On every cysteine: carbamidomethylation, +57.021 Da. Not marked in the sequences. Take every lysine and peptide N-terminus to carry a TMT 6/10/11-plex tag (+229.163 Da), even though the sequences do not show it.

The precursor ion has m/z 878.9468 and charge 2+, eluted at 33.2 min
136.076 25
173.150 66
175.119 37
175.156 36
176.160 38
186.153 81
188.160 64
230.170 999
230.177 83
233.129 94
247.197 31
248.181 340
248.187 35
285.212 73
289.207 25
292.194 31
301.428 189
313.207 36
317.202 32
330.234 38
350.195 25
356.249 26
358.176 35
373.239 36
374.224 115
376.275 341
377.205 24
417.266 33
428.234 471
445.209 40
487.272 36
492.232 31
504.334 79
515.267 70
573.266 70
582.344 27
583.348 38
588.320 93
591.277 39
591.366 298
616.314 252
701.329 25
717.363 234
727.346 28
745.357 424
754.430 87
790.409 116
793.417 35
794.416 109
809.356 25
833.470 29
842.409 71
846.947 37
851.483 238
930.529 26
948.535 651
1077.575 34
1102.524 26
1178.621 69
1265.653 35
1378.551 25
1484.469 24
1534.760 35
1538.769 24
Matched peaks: 230.170 = whole tag, 948.535 = y(6), 428.234 = b(2)-CH4SO, 745.357 = b(5)-CH4SO, 376.275 = y(1), 591.366 = y(3), 616.314 = b(4)-CH4SO, 851.483 = y(5), 754.430 = y(4), 504.334 = y(2), 842.409 = b(6)-CH4SO, 573.266 = internal PPYSQ, 515.267 = b(3)-CH4SO, 1178.621 = y(8), 445.209 = internal PPYS, 846.947 = parent-CH4SO++, 1265.653 = y(9), 358.176 = internal PPY, 1077.575 = y(7), 492.232 = b(2), 833.470 = y(5)-H2O, 1102.524 = b(8)-CH4SO, 930.529 = y(6)-H2O, 136.076 = immonium Y, 809.356 = b(5), 377.205 = b(1)
Candidates, best first:
1. M[+15.9949]DSTEPPYSQK (confidence 99%)
Modifications: oxidation on M1 | Elemental formula: C70[13C]8H123N15[15N]2O26S | Calculated mass: 1755.8755 Da | Error: +2.0 ppm | Share of listed intensity explained: 65% | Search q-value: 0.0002 | Protein match: Elongation factor 1-alpha 1 (Eef1a1, P10126) | Residues: 155-165 | Organism: Mus musculus | Order taken from the database: none

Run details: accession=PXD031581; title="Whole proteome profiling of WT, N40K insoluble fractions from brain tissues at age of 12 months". Derived from Mus musculus. Sample conditions: run type: fraction series; material: hippocampus; time: 12 months of age; extract: RIPA-insoluble fraction (8 M urea, 2% SDS); tmt mix: wild type and N40K transgenic; fraction: 36. Digestion protease: trypsin. Run on Q Exactive HF, fragmented with HCD.